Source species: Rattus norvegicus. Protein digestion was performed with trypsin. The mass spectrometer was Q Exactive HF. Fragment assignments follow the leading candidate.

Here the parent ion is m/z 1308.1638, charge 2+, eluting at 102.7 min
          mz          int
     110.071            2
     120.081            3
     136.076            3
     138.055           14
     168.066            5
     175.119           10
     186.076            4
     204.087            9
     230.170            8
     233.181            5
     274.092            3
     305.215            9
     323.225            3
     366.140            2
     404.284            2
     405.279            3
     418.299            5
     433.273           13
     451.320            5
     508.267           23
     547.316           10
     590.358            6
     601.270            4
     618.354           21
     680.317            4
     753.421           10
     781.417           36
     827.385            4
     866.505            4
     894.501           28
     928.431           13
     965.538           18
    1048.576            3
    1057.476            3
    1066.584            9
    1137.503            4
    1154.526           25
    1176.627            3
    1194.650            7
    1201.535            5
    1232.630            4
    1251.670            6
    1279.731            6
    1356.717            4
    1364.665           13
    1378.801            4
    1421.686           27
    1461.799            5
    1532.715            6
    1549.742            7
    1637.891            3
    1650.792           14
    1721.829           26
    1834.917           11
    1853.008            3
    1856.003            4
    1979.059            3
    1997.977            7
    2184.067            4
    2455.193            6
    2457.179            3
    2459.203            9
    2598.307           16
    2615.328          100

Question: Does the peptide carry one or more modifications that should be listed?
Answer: Yes, as follows: a TMTpro tag on the N-terminus.

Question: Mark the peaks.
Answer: 175.119 [y1] | 508.267 [y3] | 680.317 [y5] | 827.385 [y6] | 928.431 [y7] | 1057.476 [y8] | 1154.526 [y9] | 1364.665 [y11] | 1421.686 [y12] | 1549.742 [y13] | 1650.792 [y14] | 1721.829 [y15] | 1834.917 [y16] | 1997.977 [y17] | 433.273 [b1] | 547.316 [b2] | 618.354 [b3] | 781.417 [b4] | 894.501 [b5] | 965.538 [b6] | 1066.584 [b7] | 1194.650 [b8] | 1251.670 [b9] | 1461.799 [b11] | 1137.503 [y9-NH3] | 1532.715 [y13-NH3] | 1048.576 [b7-H2O] | 1176.627 [b8-H2O] | 405.279 [a1] | 590.358 [a3] | 753.421 [a4] | 866.505 [a5] | 2615.328 [parent] | 120.081 [imm. F] | 136.076 [imm. Y] | 305.215 [whole tag]

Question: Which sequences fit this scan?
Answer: [+304.2071]-QNAYIATQGPLPETFGDFWR (99%)

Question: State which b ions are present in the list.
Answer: b1, b2, b3, b4, b5, b6, b7, b8, b9 and b11.

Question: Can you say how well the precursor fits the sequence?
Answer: Using the theoretical m/z of 1308.1643, one obtains an error of -0.4 ppm.

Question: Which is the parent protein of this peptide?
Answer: Receptor-type tyrosine-protein phosphatase S (Ptprs, Q64605), residues 1417 to 1436 (other genes whose proteins hold it: 2).